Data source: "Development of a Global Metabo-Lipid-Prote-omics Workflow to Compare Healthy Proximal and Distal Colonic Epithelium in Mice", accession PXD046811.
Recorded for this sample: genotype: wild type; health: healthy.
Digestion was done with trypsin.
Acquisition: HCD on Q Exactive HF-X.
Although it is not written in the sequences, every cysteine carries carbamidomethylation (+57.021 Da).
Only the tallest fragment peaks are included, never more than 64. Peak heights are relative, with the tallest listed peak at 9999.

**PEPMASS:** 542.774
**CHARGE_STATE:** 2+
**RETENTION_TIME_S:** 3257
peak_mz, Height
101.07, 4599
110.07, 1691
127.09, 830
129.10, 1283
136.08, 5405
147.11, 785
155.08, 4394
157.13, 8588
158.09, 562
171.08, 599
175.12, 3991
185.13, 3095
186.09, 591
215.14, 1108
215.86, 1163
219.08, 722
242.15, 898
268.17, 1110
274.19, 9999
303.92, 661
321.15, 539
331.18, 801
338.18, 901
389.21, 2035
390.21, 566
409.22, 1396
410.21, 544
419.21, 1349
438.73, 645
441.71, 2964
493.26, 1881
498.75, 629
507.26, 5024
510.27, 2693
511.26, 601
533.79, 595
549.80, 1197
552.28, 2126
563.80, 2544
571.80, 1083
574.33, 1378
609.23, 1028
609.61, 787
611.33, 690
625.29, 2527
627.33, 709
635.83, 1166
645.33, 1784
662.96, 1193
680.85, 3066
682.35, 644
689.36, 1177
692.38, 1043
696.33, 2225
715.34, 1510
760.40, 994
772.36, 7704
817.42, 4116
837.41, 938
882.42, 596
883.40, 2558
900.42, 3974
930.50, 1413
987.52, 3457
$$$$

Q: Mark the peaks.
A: immonium Q (101.07), immonium Y (136.08), a2 (157.13), y1-NH3 (158.09), y1 (175.12), b2 (185.13), int. QG (186.09), int. LQ (242.15), y2 (274.19), y3 (389.21), y7-H2O 2+ (441.71), y8-NH3 2+ (498.75), y8 2+ (507.26), y4 (552.28), b6 (696.33), y5 (715.34), y6 (772.36), y7-H2O (882.42), y7-NH3 (883.40), y7 (900.42)

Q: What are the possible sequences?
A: ALQGYYDVR 99%
Probably mixed in: KRHEMPPHIYAIADTAYR, 4+, precursor 543.03. Ions: y2 (338.18), y3 (409.22), y4 (510.27), y5 (625.29), b5 (682.35)